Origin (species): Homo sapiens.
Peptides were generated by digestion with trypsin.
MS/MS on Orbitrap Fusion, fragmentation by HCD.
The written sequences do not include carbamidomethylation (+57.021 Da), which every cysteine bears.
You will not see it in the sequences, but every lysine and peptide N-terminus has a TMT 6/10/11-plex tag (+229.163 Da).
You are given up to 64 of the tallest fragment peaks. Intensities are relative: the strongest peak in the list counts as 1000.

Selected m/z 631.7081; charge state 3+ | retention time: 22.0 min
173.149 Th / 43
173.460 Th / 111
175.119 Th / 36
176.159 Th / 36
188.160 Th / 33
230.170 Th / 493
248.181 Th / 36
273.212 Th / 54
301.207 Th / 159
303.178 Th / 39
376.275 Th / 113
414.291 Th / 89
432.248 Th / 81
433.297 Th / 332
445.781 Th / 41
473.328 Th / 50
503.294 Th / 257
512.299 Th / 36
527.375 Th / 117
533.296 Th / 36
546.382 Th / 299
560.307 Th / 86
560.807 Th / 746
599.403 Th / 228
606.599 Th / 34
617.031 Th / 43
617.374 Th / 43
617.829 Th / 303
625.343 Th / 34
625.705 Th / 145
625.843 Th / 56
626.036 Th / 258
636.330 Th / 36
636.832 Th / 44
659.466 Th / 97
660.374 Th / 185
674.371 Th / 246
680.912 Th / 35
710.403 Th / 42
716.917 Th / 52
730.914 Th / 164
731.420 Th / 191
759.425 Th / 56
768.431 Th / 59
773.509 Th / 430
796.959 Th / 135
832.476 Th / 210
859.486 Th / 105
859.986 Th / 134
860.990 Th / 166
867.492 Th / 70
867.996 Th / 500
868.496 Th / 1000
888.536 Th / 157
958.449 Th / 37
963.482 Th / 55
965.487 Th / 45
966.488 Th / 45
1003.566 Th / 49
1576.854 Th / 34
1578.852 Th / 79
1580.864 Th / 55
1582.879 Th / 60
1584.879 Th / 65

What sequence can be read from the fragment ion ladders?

The neutral mass is 1892.102 Da for the 3+ precursor at m/z 631.7081.

Here is the y series, read from the C-terminus and starting from water plus a proton (19.018):
y1 376.275: +357.257 = K(+229.16)
y2 433.297: +57.022 = G
y3 546.382: +113.085 = L/I
y4 659.466: +113.084 = L/I
y5 773.509: +114.043 = N
y6 888.536: +115.027 = tentatively D
y7 1003.566: +115.030 = D
Step from the final y ion to the whole peptide (MH+): 889.54 = residues left unassigned

b ladder, read from the N-terminal end, beginning with a proton (1.007):
b1 301.207: +300.200 = A with the terminal +229.16
b2 432.248: +131.041 = M
b3 533.296: +101.048 = T

The complement of y 1003.566 lies 357.26 from b 533.296: K(+229.16)

Partial sequence: AMTKD<gap 115.027>NLLGK. Mass does not tell L from I, so L stands for either.

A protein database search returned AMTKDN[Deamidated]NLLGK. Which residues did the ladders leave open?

Gap 115.027 -> N[Deamidated] (115.027)
Total: 1892.101 Da calculated, 1892.102 Da from the precursor.

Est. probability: 0.98
Peak assignments:
230.170 → whole tag
273.212 → a1
301.207 → b1
376.275 → y1
432.248 → b2
433.297 → y2
445.781 → b4 2+
503.294 → b5 2+
533.296 → b3
546.382 → y3
560.807 → b6 2+
617.829 → b7 2+
625.705 → precursor-H2O 3+
626.036 → precursor-NH3 3+
659.466 → y4
674.371 → b8 2+
680.912 → y8 2+
730.914 → b9 2+
731.420 → b9 2+ 13C
759.425 → b10 2+
773.509 → y5
796.959 → y10 2+
888.536 → y6
1003.566 → y7